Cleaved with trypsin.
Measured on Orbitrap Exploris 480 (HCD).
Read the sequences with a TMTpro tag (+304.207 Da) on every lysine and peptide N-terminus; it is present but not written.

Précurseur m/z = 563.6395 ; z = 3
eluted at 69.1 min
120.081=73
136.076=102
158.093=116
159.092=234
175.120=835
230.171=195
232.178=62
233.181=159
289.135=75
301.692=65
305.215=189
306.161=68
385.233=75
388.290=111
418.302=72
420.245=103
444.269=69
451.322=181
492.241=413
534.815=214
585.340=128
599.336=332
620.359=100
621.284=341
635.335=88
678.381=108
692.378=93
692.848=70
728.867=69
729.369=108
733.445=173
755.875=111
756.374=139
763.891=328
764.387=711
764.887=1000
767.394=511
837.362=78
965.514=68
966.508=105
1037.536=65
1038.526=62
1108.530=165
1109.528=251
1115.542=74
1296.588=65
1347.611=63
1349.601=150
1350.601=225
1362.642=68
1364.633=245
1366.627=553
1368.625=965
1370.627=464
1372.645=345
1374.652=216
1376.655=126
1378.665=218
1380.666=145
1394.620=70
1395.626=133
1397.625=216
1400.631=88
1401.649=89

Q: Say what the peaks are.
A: y1 +R at 175.120; y2 +M at 306.161; y3 +W at 492.241; y4 +E at 621.284; y6 +SE at 837.362; y7²⁺ +K at 635.335; b1 +D at 420.245; b4²⁺ +KSE at 534.815; b5²⁺ +E at 599.336; b6²⁺ +W at 692.378; y1-NH3 at 158.093; y2-NH3 at 289.135; imm(W) at 159.092; cleaved tag at 305.215

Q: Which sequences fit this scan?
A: DKSEEWMR
Reliability: very high, 99%

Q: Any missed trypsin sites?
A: 1, after K2.

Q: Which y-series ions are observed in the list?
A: y1, y2, y3, y4, y6 and y7.

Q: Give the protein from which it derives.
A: Serine/threonine-protein kinase TBK1 (Tbk1, Q9WUN2), residues 614 to 621.

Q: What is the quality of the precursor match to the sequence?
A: Calc. m/z 563.6356, error +7.0 ppm.